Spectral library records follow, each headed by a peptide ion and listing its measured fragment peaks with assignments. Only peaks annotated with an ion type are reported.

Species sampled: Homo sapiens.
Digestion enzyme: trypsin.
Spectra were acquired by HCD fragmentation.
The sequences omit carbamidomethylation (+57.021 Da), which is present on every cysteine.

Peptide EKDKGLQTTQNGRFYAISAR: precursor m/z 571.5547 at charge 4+
136.0761 14 imm(Y)
175.1200 13 y1
240.1345 14 b2-H2O
333.1888 27 y3
355.1615 7 b3-H2O
446.2739 17 y4
483.2589 14 b4-H2O
517.3122 18 y5
520.7870 18 y9++
558.2950 38 b5
567.0511 61 precursor-H2O++++
567.3015 100 precursor-NH3++++
567.5516 83 precursor-NH3++++ isotope
577.8085 64 y10++
633.3247 25 y11-NH3++
641.8380 89 y11++
653.3665 13 b6-H2O
671.3699 7 b6
676.0226 15 y18+++
676.3568 28 y18+++ isotope
683.8552 8 y12-NH3++
692.3618 69 y12++
734.3762 10 y13-NH3++
742.8852 91 y13++
743.3866 93 y13++ isotope
781.4219 10 b7-H2O
798.4006 10 y14-NH3++
806.9147 22 y14++
827.4431 8 y7
891.9648 9 y16++
Reliability: confident